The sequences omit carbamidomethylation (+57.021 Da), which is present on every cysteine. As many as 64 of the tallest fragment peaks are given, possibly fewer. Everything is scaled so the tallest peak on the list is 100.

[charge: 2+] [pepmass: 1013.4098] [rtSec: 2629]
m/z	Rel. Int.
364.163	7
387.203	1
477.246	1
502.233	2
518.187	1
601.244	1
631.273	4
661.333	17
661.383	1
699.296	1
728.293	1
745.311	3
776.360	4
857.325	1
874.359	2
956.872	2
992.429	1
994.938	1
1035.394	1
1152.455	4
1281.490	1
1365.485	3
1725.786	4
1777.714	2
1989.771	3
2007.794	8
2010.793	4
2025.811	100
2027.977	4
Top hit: ICLDENECESDPSICGK
Confidence: 99%
Modifications: only the fixed ones
Elemental formula: C79H128N22O34S3
Precursor error: -3.7 ppm
Cleavages seen: 11 of 16
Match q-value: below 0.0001
Measured neutral mass: 2024.805 Da
Fragment ions: y3 (364.163) | b3 (387.203) | y4 (477.246) | b4 (502.233) | int(CLDE) (518.187) | b5 (631.273) | y6 (661.333) | b6-NH3 (728.293) | b6 (745.311) | y7 (776.360) | b7-NH3 (857.325) | b7 (874.359) | y16++ (956.872) | y9 (992.429) | y10 (1152.455) | y11 (1281.490) | b11 (1365.485) | p (2025.811)

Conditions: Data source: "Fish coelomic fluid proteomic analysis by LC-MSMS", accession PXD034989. Peptides were generated by digestion with trypsin. Instrument for these spectra: timsTOF Pro.